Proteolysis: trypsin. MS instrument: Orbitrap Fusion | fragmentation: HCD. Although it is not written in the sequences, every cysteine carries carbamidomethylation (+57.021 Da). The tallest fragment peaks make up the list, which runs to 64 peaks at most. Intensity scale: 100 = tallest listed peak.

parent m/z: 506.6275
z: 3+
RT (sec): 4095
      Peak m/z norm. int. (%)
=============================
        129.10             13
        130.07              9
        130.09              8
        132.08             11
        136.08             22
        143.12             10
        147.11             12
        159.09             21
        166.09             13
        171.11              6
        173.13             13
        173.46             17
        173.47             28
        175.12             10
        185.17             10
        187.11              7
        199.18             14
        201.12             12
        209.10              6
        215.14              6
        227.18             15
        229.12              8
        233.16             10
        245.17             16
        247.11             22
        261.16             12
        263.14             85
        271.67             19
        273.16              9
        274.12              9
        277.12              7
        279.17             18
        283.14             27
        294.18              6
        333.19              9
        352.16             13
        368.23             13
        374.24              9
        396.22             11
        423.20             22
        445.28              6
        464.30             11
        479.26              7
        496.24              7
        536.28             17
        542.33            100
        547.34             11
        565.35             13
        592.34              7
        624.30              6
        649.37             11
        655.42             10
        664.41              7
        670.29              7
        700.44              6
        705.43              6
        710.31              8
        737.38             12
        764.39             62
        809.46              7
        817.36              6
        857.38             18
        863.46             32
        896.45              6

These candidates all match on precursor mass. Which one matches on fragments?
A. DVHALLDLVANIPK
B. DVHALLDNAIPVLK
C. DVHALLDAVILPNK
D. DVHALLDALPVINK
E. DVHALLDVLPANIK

Which one? E, DVHALLDVLPANIK.

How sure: 99%
Fragment ions:
129.10	y1-H2O
130.09	y1-NH3
147.11	y1
187.11	a2
271.67	y5 2+
283.14	internal PAN
352.16	b3
374.24	y3
396.22	internal LPAN
423.20	b4
445.28	y4
536.28	b5
542.33	y5
649.37	b6
655.42	y6
764.39	b7
863.46	b8
Further peaks fit a co-eluting peptide: RPPITVFDDFWK (3+), giving y2 333.19, b4 464.30, b5 565.35, b6 664.41, y5 710.31, y6 857.38